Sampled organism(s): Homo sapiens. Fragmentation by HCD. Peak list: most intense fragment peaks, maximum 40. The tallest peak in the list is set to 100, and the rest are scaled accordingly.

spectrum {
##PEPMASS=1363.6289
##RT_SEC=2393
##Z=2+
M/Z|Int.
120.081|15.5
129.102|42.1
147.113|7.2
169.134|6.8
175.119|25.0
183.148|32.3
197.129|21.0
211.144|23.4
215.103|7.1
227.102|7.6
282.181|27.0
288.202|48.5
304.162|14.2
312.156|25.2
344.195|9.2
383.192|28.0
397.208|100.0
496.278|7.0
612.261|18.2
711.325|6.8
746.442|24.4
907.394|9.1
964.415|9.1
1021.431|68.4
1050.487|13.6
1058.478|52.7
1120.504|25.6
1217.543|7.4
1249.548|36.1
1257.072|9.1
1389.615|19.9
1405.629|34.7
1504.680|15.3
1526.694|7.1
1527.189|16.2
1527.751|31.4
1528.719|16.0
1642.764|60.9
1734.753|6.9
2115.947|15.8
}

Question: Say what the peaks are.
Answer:
y1 175.12
b2 215.10
internal PLA 282.18
y2 304.16
b3 312.16
internal DPGL 383.19
internal PLAD 397.21
b5 496.28
internal PGLDND 612.26
y8 907.39
y9 964.42
y10 1021.43
y21^2 1058.48
y11 1120.50
y12 1249.55
y14 1405.63
y21 2115.95

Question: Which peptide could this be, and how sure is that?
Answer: DVPLADPGLDNDVGVEVGGSGGC[+57.0215]LEER
Confidence: very strong
Next best: none found

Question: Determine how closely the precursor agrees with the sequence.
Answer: Calc. m/z 1363.6323, error -2.5 ppm.

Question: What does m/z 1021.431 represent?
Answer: The peak at m/z 1021.431 comes from y10, that is, the last 10 residues (GGSGGCLEER), charge 1+.

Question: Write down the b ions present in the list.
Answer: b2, b3 and b5.

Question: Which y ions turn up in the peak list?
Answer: y1, y2, y8, y9, y10, y11, y12, y14 and y21.